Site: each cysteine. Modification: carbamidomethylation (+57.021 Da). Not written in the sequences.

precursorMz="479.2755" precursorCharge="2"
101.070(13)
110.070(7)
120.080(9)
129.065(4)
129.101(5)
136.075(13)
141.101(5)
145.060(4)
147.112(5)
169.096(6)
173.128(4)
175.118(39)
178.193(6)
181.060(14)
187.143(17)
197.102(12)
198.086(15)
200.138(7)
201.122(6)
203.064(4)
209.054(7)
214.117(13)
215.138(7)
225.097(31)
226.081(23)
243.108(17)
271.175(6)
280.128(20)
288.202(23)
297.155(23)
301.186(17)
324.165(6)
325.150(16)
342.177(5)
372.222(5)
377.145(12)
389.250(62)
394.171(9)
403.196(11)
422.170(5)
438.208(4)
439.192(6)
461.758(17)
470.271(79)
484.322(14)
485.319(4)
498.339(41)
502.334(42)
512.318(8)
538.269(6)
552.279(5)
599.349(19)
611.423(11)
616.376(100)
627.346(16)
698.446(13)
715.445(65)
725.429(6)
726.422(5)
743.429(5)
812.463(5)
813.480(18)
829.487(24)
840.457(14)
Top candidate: QNVNITLR
Estimated confidence: 0.99
Competing matches: -
Precursor error: -4.0 ppm | Matched intensity: 62% | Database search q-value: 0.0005 | Taxon: Homo sapiens | Precursor neutral mass: 956.536 Da | Cleavage: one end was not made by the enzyme | Residues whose order the peaks leave open: none
Peaks accounted for: a1 at 101.070; y1 at 175.118; internal-IT-CO at 187.143; internal-NV at 214.117; internal-IT at 215.138; b2-H2O at 225.097; b2-NH3 at 226.081; b2 at 243.108; y2-NH3 at 271.175; y2 at 288.202; b3-H2O at 324.165; b3-NH3 at 325.150; b3 at 342.177; y3-NH3 at 372.222; y3 at 389.250; b4-H2O at 438.208; b4-NH3 at 439.192; precursor-H2O^2 at 470.271; y4-H2O at 484.322; y4 at 502.334; b5-NH3 at 552.279; y5-NH3 at 599.349; y5 at 616.376; y6 at 715.445; y7-NH3 at 812.463; y7 at 829.487

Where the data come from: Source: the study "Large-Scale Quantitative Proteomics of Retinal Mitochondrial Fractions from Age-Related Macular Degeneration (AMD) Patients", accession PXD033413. This sample is of Homo sapiens origin. Experimental condition: material: retinal pigment epithelium, organelle-enriched fraction; clinical group: early AMD (Minnesota Grading System stage 2). Cleaved with trypsin. Note that the instrument was Orbitrap Fusion Lumos.